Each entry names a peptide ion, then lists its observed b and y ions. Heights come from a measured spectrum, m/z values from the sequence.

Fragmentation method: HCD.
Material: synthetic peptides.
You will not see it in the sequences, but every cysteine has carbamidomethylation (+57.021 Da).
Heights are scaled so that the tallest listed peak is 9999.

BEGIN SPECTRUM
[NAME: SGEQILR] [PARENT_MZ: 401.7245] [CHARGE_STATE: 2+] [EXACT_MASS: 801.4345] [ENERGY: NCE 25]
Product m/z|RA|Annotation
145.0608|3999|b2
175.1190|3000|y1
265.1765|600|y4++
274.1034|2199|b3
288.2030|5698|y2
329.6978|400|y5++
358.2085|500|y6++
401.2871|7499|y3
402.1619|1000|b4
515.2460|400|b5
529.3456|9999|y4
628.3301|100|b6
658.3882|3999|y5
715.4097|3100|y6
END SPECTRUM

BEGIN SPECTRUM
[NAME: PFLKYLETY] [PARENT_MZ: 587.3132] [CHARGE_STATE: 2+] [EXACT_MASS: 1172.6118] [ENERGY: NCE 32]
Product m/z|RA|Annotation
182.0812|9999|y1
245.1284|6699|b2
283.1288|8500|y2
358.2125|3000|b3
381.7311|400|b6++
412.1714|300|y3
446.2524|600|b7++
486.3075|1899|b4
496.7762|1700|b8++
649.3708|2199|b5
688.3188|500|y5
762.4549|2500|b6
816.4138|1899|y6
891.4974|3899|b7
929.4979|3899|y7
992.5452|1600|b8
1076.5663|2099|y8
END SPECTRUM

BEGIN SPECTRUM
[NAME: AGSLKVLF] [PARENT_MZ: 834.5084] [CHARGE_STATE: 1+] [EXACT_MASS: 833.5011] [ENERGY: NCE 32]
Product m/z|RA|Annotation
166.0863|600|y1
216.0979|2400|b3
329.1819|3300|b4
457.2769|2400|b5
506.3337|1300|y4
556.3453|9999|b6
669.4294|3899|b7
END SPECTRUM

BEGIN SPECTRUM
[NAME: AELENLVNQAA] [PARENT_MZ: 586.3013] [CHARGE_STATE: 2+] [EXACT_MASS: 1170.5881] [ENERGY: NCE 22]
Product m/z|RA|Annotation
161.0921|5631|y2
201.0870|6088|b2
403.1936|8961|y4
443.2137|3908|b4
502.2620|4023|y5
557.2566|3218|b5
670.3406|7698|b6
729.3890|1724|y7
769.4091|8159|b7
883.4520|2873|b8
1011.5106|9999|b9
END SPECTRUM

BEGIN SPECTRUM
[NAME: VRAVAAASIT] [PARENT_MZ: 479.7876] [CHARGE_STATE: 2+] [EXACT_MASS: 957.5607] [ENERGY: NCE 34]
Product m/z|RA|Annotation
120.0655|3000|y1
233.1496|1000|y2
256.1768|200|b2
284.6819|500|b6++
320.2005|200|b7++
363.7165|400|b8++
426.2823|400|b4
497.3195|1500|b5
568.3566|3100|b6
639.3937|3501|b7
726.4257|9999|b8
839.5098|900|b9
END SPECTRUM

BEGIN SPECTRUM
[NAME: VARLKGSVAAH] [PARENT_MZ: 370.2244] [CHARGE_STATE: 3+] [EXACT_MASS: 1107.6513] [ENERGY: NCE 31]
Product m/z|RA|Annotation
156.0768|9999|y1
171.1128|400|b2
199.1133|100|y4++
227.1139|2500|y2
242.6293|100|y5++
284.7001|200|b5++
298.1510|2700|y3
313.2108|800|b6++
327.2139|1500|b3
356.7269|400|b7++
397.2194|1100|y4
440.2980|400|b4
469.7802|500|y9++
484.2514|500|y5
505.2987|3501|y10++
541.2729|1200|y6
568.3929|1000|b5
625.4144|200|b6
712.4464|600|b7
END SPECTRUM

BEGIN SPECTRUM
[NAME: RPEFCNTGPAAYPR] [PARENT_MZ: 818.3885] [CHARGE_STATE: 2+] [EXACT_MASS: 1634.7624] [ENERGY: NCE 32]
Product m/z|RA|Annotation
175.1190|6723|y1
254.1611|5000|b2
272.1717|8446|y2
383.2037|3794|b3
435.2350|2069|y3
481.7111|1723|b8++
506.2722|1207|y4
565.7560|4826|b10++
601.2746|3276|b11++
674.3621|2241|y6
690.3028|1897|b5
731.3835|4826|y7
832.4312|3276|y8
905.3934|2932|b7
962.4149|6205|b8
1106.5048|1551|y10
1201.5419|7070|b11
1253.5731|6205|y11
1364.6052|6723|b12
1382.6157|3447|y12
1461.6580|1551|b13
1479.6686|9999|y13
END SPECTRUM

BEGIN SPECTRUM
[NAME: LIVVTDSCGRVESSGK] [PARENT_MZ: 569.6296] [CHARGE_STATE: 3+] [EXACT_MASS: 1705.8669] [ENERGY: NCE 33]
Product m/z|RA|Annotation
147.1128|700|y1
204.1343|800|y2
227.1754|5297|b2
291.1663|600|y3
326.2438|1100|b3
378.1983|1000|y4
490.2349|200|y9++
507.2409|300|y5
533.7509|1999|y10++
591.2644|1300|y11++
606.3093|200|y6
641.7883|7001|y12++
691.3224|6098|y13++
740.8566|9999|y14++
797.3987|500|y15++
819.4319|400|y8
979.4626|300|y9
1066.4946|500|y10
1181.5215|500|y11
1282.5692|1000|y12
END SPECTRUM

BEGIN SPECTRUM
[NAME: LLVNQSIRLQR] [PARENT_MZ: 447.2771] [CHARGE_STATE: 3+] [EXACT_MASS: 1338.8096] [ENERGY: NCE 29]
Product m/z|RA|Annotation
175.1190|600|y1
227.1754|1200|b2
386.7430|100|y6++
416.2616|100|y3
450.7723|500|y7++
507.7938|3100|y8++
557.3280|9999|y9++
613.8701|3100|y10++
END SPECTRUM

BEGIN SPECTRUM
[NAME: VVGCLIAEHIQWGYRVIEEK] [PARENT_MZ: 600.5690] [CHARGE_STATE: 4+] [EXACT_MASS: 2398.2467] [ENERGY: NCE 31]
Product m/z|RA|Annotation
147.1128|1500|y1
199.1441|4799|b2
256.1656|500|b3
276.1554|2900|y2
405.1980|600|y3
497.2718|200|y8++
518.2820|300|y4
519.9439|500|y12+++
562.9581|200|y13+++
586.6371|1100|y14+++
590.3115|500|y9++
617.3505|300|y5
624.3318|1899|y15+++
654.3408|1000|y10++
662.0266|1800|y16+++
710.8828|1500|y11++
715.3701|1300|y17+++
734.3773|6298|y18+++
767.4000|1400|y19+++
773.4516|200|y6
779.4122|3999|y12++
843.9335|2700|y13++
879.4521|9999|y14++
935.9941|7201|y15++
992.5362|4099|y16++
993.5364|3798|y8
1101.0623|400|y18++
1179.6157|1100|y9
1307.6743|1100|y10
1420.7583|400|y11
END SPECTRUM

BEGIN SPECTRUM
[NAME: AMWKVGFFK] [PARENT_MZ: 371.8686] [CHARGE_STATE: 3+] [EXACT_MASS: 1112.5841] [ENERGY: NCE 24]
Product m/z|RA|Annotation
147.1128|1200|y1
203.0849|1100|b2
294.1812|900|y2
363.2209|700|y6++
441.2496|400|y3
456.2605|9999|y7++
498.2711|1999|y4
521.7808|4299|y8++
597.3395|6098|y5
725.4344|3601|y6
911.5138|900|y7
END SPECTRUM

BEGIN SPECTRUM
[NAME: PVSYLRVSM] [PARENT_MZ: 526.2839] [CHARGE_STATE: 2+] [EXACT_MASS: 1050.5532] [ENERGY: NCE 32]
Product m/z|RA|Annotation
150.0583|700|y1
197.1284|1500|b2
237.0903|200|y2
284.1605|400|b3
358.7081|200|b6++
492.2599|300|y4
605.3439|600|y5
768.4073|1000|y6
855.4393|9999|y7
954.5077|2700|y8
END SPECTRUM

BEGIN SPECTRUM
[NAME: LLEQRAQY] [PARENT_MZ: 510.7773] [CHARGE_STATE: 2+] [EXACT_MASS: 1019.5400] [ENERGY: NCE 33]
Product m/z|RA|Annotation
182.0812|1200|y1
227.1754|1600|b2
356.2180|100|b3
454.2352|100|y7++
537.2780|700|y4
640.3777|400|b5
665.3365|3300|y5
711.4148|400|b6
794.3792|9999|y6
839.4734|500|b7
907.4632|3100|y7
END SPECTRUM